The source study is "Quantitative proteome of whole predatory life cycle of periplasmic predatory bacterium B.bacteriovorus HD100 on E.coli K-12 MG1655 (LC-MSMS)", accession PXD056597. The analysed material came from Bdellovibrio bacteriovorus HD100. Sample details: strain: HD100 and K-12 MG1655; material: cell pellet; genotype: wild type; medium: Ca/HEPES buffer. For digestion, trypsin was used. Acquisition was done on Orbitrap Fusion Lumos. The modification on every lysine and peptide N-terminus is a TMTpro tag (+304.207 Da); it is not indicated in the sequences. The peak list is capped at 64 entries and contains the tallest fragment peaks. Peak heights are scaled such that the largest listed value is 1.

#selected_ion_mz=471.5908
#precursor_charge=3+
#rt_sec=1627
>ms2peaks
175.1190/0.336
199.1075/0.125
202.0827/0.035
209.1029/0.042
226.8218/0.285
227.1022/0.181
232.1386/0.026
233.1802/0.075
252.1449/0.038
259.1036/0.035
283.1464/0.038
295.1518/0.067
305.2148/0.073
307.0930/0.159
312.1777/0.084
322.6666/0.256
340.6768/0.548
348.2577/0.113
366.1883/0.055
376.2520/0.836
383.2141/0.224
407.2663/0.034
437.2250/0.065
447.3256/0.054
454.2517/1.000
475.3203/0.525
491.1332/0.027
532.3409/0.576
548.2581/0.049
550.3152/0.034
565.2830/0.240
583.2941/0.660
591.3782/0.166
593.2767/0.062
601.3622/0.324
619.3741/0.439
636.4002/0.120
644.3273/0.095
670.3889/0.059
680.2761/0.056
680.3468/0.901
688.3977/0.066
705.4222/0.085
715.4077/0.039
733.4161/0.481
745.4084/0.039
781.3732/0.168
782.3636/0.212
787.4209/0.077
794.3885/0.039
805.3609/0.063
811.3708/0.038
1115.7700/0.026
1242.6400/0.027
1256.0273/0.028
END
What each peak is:
| m/z | ion |
|---|---|
| 175.1190 | y1 |
| 199.1075 | internal PE-CO |
| 202.0827 | internal SN |
| 209.1029 | internal AH |
| 227.1022 | internal PE |
| 259.1036 | internal GSN |
| 283.1464 | y5-H2O^2 |
| 295.1518 | y2-NH3 |
| 305.2148 | tag ion |
| 312.1777 | y2 |
| 340.6768 | y6^2 |
| 348.2577 | a1 |
| 366.1883 | y3-NH3 |
| 376.2520 | b1 |
| 383.2141 | y3 |
| 437.2250 | y4-NH3 |
| 447.3256 | a2 |
| 454.2517 | y4 |
| 475.3203 | b2 |
| 532.3409 | b3 |
| 565.2830 | y5-H2O |
| 583.2941 | y5 |
| 591.3782 | a4 |
| 601.3622 | b4-H2O |
| 619.3741 | b4 |
| 680.3468 | y6 |
| 705.4222 | a5 |
| 715.4077 | b5-H2O |
| 733.4161 | b5 |
| 794.3885 | y7 |
Peptide candidates:
#1 AVGSNPEAAHR - 99%
Share of listed intensity explained: 80%
Precursor neutral mass: 1411.751 Da
Order taken from the database: none